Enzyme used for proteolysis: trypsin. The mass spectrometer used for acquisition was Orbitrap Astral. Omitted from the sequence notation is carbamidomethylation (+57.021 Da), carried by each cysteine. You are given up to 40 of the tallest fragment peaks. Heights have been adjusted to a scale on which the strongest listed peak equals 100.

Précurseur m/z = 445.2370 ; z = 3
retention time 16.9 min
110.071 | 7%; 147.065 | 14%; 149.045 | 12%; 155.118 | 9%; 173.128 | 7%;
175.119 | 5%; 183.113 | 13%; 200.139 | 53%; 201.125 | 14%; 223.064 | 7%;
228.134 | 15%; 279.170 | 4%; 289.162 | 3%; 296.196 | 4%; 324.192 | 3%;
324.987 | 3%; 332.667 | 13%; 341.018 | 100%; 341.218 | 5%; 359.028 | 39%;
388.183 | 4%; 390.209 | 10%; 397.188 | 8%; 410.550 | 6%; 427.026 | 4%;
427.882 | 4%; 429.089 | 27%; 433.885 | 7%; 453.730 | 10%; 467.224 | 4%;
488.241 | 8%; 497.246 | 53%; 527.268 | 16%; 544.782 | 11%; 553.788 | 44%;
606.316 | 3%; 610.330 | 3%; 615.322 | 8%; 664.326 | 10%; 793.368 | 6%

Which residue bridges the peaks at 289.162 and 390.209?
The two peaks differ by 101.047; this matches threonine (T), residue mass 101.048.

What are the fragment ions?
110.071 (immonium H); 173.128 (internal-LS-CO); 175.119 (y1); 183.113 (internal-LS-H2O); 200.139 (a2); 201.125 (internal-LS); 228.134 (b2); 289.162 (y2); 324.192 (b3-NH3); 332.667 (y5++); 341.218 (b3); 388.183 (y6-H2O++); 390.209 (y3); 397.188 (y6++); 453.730 (y7++); 467.224 (internal-SLEH); 488.241 (y8-H2O++); 497.246 (y8++); 527.268 (y4); 544.782 (y9-H2O++); 553.788 (y9++); 610.330 (y10++); 664.326 (y5); 793.368 (y6)

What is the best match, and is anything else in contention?
  NLLSLEHHTNR (99%)